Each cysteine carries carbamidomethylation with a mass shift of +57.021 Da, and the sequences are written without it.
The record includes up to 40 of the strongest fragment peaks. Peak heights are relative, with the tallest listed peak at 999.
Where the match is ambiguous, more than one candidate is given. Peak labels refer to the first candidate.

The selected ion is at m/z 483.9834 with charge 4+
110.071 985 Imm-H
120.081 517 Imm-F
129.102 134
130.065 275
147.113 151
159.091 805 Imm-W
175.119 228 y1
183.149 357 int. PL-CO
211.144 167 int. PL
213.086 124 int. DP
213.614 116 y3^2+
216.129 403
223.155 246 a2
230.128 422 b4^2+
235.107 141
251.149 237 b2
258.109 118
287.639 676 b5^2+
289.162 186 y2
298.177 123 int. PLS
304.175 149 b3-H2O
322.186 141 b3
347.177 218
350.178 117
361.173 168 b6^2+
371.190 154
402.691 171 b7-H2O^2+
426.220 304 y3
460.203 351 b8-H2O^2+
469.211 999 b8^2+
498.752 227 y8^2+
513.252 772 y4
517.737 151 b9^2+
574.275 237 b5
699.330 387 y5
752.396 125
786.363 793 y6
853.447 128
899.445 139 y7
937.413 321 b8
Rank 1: HIAHDFTDPLSWSHNR
Est. probability: 99%
Elemental formula: C86H121N27O25 | Backbone bonds with an ion: 13 of 15 | Neutral mass: 1931.904 Da | Order taken from the database: H1-I2, T7-D8

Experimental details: For digestion, trypsin was used. Spectra were acquired by HCD fragmentation; the instrument was Q Exactive.